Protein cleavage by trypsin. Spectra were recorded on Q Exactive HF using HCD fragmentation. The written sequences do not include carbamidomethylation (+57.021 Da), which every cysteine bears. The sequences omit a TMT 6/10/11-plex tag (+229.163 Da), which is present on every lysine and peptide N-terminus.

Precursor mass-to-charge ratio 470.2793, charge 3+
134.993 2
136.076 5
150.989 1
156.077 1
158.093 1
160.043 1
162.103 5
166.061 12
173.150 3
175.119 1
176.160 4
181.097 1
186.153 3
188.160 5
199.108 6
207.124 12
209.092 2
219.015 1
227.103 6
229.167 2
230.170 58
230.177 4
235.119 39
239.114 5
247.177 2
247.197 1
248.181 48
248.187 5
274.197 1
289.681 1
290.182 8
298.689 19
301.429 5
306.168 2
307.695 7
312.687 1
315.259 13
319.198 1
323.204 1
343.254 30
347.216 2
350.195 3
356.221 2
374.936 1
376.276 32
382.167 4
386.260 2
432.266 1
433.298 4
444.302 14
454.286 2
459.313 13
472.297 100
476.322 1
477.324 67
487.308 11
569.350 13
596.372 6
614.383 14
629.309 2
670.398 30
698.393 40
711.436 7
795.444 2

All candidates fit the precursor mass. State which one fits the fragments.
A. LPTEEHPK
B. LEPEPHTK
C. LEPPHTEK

Selected: B, LEPEPHTK.

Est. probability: 99%
Fragment assignments: EP-CO internal at 199.11 | PH-CO internal at 207.12 | EP-H2O internal at 209.09 | EP internal at 227.10 | cleaved tag at 230.17 | PH internal at 235.12 | HT internal at 239.11 | y(3)-H2O++ at 298.69 | y(3)++ at 307.70 | a(1) at 315.26 | b(1) at 343.25 | y(4)-H2O++ at 347.22 | y(4)++ at 356.22 | y(1) at 376.28 | a(2) at 444.30 | b(2)-H2O at 454.29 | y(2)-H2O at 459.31 | b(2) at 472.30 | y(2) at 477.32 | b(3) at 569.35 | y(3)-H2O at 596.37 | y(3) at 614.38 | a(4) at 670.40 | b(4) at 698.39 | y(4) at 711.44 | b(5) at 795.44